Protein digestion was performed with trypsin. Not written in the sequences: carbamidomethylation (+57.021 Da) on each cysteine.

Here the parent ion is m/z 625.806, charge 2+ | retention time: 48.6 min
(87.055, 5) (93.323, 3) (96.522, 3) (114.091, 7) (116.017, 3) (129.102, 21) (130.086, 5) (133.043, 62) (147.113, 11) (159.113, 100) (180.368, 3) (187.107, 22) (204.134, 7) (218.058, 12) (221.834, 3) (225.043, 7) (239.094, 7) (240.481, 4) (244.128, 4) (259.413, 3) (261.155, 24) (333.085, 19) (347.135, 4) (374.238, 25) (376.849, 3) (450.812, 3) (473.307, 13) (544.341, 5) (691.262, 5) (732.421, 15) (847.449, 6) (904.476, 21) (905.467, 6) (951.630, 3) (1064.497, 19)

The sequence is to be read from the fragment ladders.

Charge 2+ and m/z 625.806 put the neutral mass of the precursor at 1249.597 Da.

Series: y; read from: C-terminus; start: water plus a proton (19.018):
y1 147.113: +128.095 = K
y2 261.155: +114.042 = N
y3 374.238: +113.083 = L/I
y4 473.307: +99.069 = V
y5 544.341: +71.034 = A
y7 732.421: +188.080 = a gap that could be G + M, or S + T
y8 847.449: +115.028 = D
y9 904.476: +57.027 = G
y10 1064.497: +160.021 = C(+57.02)
Delta mass, final y ion to intact peptide (MH+): 186.11 = a gap that could be S + V

b-ion series, N-terminus onward, starting at 1.007 (a proton):
b2 187.107: +186.100 = a gap that could be S + V
b3 347.135: +160.028 = C(+57.02)

Partial sequence: [gap 186.100]CGD[gap 188.080]AVLNK. L stands for leucine or isoleucine, which have the same mass.

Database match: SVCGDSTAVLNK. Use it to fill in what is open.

186.100 Da is SV, whose residues add up to 186.100.
188.080 Da is ST, whose residues add up to 188.080.
Calculated mass 1249.597 Da; observed 1249.597 Da.

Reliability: 0.99
Marked peaks:
* 147.11 = y1+
* 261.16 = y2+
* 374.24 = y3+
* 473.31 = y4+
* 544.34 = y5+
* 732.42 = y7+
* 847.45 = y8+
* 904.48 = y9+
* 1064.50 = y10+
* 187.11 = b2+
* 347.14 = b3+
* 129.10 = y1-H2O+
* 130.09 = y1-NH3+
* 244.13 = y2-NH3+
* 159.11 = a2+
* 218.06 = int(CG)
* 333.09 = int(CGD)
* 87.06 = N immonium
* 133.04 = C(cam) immonium